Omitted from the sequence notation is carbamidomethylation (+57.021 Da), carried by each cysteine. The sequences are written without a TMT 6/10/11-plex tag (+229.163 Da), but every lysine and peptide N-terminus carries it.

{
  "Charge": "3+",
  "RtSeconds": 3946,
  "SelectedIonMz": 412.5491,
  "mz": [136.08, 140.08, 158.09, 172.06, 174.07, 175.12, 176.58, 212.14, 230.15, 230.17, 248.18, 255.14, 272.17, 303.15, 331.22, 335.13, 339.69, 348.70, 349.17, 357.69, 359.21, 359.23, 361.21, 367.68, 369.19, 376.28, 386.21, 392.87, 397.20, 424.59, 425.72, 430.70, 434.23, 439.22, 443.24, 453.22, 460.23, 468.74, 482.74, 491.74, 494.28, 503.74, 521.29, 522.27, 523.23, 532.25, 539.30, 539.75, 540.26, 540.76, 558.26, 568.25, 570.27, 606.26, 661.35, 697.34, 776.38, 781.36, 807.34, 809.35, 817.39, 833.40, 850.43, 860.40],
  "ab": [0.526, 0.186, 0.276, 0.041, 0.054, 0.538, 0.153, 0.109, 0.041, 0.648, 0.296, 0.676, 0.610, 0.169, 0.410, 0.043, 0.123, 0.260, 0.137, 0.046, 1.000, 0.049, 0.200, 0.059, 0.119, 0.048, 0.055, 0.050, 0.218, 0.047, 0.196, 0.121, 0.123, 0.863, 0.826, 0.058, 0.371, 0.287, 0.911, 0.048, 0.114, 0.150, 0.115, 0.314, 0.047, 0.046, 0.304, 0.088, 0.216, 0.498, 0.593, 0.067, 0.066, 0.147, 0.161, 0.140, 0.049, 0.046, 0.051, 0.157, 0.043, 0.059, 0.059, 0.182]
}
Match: EYRDGNPR
Confidence: 0.99
Elemental formula: C49[13C]4H83N16[15N]O17
Calculated mass: 1234.6257 Da
Mass error: -0.2 ppm
Bonds covered: 7 of 7
Precursor neutral mass: 1234.625 Da
Residues whose order the peaks leave open: none
Annotation: y1 175.12 | y2 272.17 | y3 386.21 | y4 443.24 | y5 558.26 | y6++ 357.69 | y7++ 439.22 | b1 359.21 | b2 522.27 | b3++ 339.69 | b4++ 397.20 | b5 850.43 | b5++ 425.72 | b6++ 482.74 | y1-NH3 158.09 | y2-NH3 255.14 | y3-NH3 369.19 | y5-H2O 540.26 | y6-NH3 697.34 | y6-NH3++ 349.17 | y7-NH3 860.40 | y7-NH3++ 430.70 | b3-NH3 661.35 | b4-NH3 776.38 | b5-NH3 833.40 | a1 331.22 | a2 494.28 | imm(Y) 136.08 | tag ion 230.17

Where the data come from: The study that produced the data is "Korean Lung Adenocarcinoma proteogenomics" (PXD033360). Biological source: Homo sapiens. The protease here was trypsin. MS instrument: Q Exactive | fragmentation: HCD.